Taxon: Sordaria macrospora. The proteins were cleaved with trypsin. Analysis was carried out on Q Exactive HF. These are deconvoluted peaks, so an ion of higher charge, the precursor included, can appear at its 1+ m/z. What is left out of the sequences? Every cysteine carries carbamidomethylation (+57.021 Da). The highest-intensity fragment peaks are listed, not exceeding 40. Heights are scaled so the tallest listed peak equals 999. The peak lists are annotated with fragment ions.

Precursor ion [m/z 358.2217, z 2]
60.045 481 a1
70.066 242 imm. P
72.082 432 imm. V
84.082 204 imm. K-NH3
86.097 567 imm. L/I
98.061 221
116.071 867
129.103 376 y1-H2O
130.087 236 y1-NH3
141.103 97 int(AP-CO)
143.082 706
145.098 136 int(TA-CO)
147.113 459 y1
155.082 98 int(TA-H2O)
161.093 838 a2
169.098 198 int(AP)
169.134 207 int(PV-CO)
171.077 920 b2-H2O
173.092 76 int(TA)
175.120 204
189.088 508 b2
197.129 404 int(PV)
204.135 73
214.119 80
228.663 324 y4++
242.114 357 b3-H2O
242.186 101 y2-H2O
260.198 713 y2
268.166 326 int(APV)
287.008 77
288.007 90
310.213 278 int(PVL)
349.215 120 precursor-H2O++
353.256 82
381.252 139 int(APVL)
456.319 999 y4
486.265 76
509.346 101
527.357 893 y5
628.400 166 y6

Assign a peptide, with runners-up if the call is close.
1. STAPVLK - confident

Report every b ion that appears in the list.
b2.

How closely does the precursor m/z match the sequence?
The m/z calculates to 358.2211, so the error is +1.8 ppm.

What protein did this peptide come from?
nitric oxide dioxygenase (SMACR_05696, A0A8S8ZP45), residues 13 to 19.

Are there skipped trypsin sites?
None present.